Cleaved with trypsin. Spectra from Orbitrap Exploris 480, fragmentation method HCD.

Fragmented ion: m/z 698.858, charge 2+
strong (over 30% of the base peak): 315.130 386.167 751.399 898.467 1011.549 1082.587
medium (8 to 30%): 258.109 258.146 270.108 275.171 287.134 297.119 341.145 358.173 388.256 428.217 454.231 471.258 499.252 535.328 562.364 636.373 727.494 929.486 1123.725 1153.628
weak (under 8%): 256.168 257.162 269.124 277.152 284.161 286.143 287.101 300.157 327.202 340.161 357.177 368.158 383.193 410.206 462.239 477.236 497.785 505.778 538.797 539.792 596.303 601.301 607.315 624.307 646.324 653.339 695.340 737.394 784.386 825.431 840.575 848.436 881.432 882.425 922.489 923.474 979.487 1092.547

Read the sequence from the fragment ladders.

The precursor appears at m/z 698.858 with charge 2+; its neutral mass is 1395.701 Da.

Reading from the C-terminal end, the y series starts at water plus a proton (19.018):
y2 275.171: +256.153 = tentatively K + Q, order unknown
y3 388.256: +113.085 = L/I
y4 535.328: +147.072 = F
y5 636.373: +101.045 = T
y6 751.399: +115.026 = D
y7 898.467: +147.068 = F
y8 1011.549: +113.082 = L/I
y9 1082.587: +71.038 = A
y10 1153.628: +71.041 = A
Intact peptide (MH+) less the final y ion: 243.08 = tentatively D + Q, or E + N, order unknown

The b series goes from the N-terminus, and its starting value is a proton (1.007):
b 315.130: +314.123 = tentatively Q + W, order unknown
b 386.167: +71.037 = A
b 499.252: +113.085 = L/I
b 646.324: +147.072 = F

These singly charged ions give only part of the sequence: <gap 243.08>AALFDTFL<gap 256.153>. Any L could be I.

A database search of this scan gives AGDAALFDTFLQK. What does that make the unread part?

AGD accounts for the 243.08 gap (calc. 243.086).
QK accounts for the 256.153 gap (calc. 256.154).
Total: 1395.703 Da calculated, 1395.701 Da from the precursor.

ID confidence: confident, 99%
Fragment matches: 898.467 y7 | 1011.549 y8 | 315.130 b4 | 1082.587 y9 | 386.167 b5 | 751.399 y6 | 636.373 y5 | 287.134 a4 | 275.171 y2 | 388.256 y3 | 258.109 internal DAA | 358.173 a5 | 1153.628 y10 | 297.119 b4-H2O | 258.146 y2-NH3 | 499.252 b6 | 535.328 y4 | 471.258 a6 | 368.158 b5-H2O | 257.162 y2-H2O | 646.324 b7 | 477.236 internal LFDT | 881.432 y7-NH3